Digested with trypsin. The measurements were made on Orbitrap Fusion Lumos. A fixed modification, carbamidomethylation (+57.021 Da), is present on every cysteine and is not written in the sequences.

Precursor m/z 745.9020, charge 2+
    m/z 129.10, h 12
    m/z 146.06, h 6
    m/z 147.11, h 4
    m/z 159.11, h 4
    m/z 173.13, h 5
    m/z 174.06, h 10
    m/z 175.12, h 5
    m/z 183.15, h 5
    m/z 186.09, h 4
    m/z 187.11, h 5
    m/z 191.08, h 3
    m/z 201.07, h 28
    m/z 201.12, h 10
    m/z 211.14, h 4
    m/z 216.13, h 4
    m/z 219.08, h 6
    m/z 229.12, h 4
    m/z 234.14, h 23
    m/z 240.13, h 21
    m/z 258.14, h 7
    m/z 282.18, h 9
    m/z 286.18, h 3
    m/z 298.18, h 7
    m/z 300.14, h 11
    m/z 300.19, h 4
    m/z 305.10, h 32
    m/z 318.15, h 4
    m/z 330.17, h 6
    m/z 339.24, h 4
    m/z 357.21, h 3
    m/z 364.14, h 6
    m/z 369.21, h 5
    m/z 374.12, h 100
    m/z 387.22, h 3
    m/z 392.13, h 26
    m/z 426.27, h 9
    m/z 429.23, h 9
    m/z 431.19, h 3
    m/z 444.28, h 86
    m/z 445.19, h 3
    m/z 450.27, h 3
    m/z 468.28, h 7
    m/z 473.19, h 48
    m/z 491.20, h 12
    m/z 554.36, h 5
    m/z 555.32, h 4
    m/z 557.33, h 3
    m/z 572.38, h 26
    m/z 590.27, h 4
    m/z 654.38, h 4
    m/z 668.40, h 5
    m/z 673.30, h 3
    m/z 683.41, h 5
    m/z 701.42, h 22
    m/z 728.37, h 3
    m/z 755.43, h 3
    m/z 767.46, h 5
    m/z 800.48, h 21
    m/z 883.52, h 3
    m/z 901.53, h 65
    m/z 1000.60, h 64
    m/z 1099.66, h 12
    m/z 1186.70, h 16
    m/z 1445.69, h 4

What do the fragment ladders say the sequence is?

Precursor (2+) at m/z 745.9020: neutral mass 1489.789 Da.

Beginning at water plus a proton (19.018), read the y ions from the C-terminus:
y1 147.11: +128.09 = K
y2 234.14: +87.03 = S
y4 444.28: +210.14 = a gap (could be L/I + P, in either order)
y5 572.38: +128.10 = K
y6 701.42: +129.04 = E
y7 800.48: +99.06 = V
y8 901.53: +101.05 = T
y9 1000.60: +99.07 = V
y10 1099.66: +99.06 = V
y11 1186.70: +87.04 = S
Whole peptide (MH+) minus the last y ion: 304.10 = an open gap

Starting from a proton (1.007), the b series reads from the N-terminus:
b1 174.06: +173.05 = M with the terminal +42.01
b2 305.10: +131.04 = M
b3 392.13: +87.03 = S
b4 491.20: +99.07 = V
b5 590.27: +99.07 = V

That gives [Acetyl]-MMSVVTVEK<gap 210.14>SK; these steps do not settle the rest.

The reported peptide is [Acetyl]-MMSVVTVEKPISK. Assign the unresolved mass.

The gap of 210.14 is PI, calculated 210.137.
The peptide's calculated mass is 1489.788 Da.

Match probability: 0.99
Explained peaks:
b3-H2O 374.12
y4 444.28
y8 901.53
y9 1000.60
b4-H2O 473.19
b2 305.10
internal MS-H2O 201.07
b3 392.13
y5 572.38
y2 234.14
y6 701.42
internal EK-H2O 240.13
y7 800.48
y11 1186.70
y10 1099.66
b4 491.20
internal MSV-H2O 300.14
internal VT 201.12
b1 174.06
internal VVT-H2O 282.18
y4-H2O 426.27
internal VTVE 429.23
internal EK 258.14
internal EKPI 468.28
internal PIS 298.18
internal TVE 330.17
a1 146.06
a3 364.14
internal MS 219.08
y6-H2O 683.41
internal PI-CO 183.15
internal VT-CO 173.13
internal SV 187.11
y5-H2O 554.36
internal VVT 300.19
internal PI 211.14
y1 147.11
y2-H2O 216.13
b5 590.27
internal SV-CO 159.11
internal MSV 318.15
internal VE 229.12
internal KPI 339.24
y8-H2O 883.52
internal SVV 286.18
internal MS-CO 191.08
internal SVVT 387.22
internal VEK 357.21
b6-H2O 673.30